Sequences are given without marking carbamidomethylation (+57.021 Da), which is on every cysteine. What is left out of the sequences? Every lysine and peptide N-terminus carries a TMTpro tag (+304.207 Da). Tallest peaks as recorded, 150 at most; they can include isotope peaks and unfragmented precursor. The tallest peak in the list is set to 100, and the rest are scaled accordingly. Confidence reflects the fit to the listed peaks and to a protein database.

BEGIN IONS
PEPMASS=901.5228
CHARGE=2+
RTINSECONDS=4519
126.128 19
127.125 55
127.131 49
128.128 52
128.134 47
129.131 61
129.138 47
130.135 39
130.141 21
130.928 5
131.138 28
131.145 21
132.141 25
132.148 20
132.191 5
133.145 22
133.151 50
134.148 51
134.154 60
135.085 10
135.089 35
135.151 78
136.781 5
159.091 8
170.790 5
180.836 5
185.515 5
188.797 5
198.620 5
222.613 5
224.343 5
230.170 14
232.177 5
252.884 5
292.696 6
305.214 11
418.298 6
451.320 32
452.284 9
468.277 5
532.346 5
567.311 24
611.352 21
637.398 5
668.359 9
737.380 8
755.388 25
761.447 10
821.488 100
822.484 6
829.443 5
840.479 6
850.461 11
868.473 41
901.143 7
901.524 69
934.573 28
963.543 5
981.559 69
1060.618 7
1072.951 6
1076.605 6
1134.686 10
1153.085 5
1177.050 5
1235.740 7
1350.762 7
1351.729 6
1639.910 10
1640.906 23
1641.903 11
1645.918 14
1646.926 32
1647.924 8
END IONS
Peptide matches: {"FDTSILPICK": 0.99}
Calculated mass: 1801.0305 Da | Mass error: +0.3 ppm | Matched intensity: 80% | Cleavages seen: 8 of 9 | Order taken from the database: P7-I8
Ion assignments: y1+ +K 451.32; y2+ +C 611.35; y4+ +PI 821.49; y5+ +L 934.57; y7+ +SI 1134.69; y8+ +T 1235.74; y9+ +D 1350.76; b1+ +F 452.28; b2+ +D 567.31; b3+ +T 668.36; b4+ +S 755.39; b5+ +I 868.47; b6+ +L 981.56; b9+ +PIC 1351.73; b4-H2O+ 737.38; b5-H2O+ 850.46; b6-H2O+ 963.54; a5+ 840.48; precursor++ 901.52; tag ion 305.21; reporter ion 126.13; reporter ion 127.13; reporter ion 127.13; reporter ion 128.13; reporter ion 128.13; reporter ion 129.13; reporter ion 129.14; reporter ion 130.14; reporter ion 130.14; reporter ion 131.14; reporter ion 131.15; reporter ion 132.14; reporter ion 132.15; reporter ion 133.15; reporter ion 133.15; reporter ion 134.15; reporter ion 134.15; reporter ion 135.15

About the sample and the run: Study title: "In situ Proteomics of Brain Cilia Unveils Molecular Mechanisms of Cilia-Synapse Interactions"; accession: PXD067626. Sample species: Mus musculus. The digestion used trypsin. Fragmentation technique: HCD.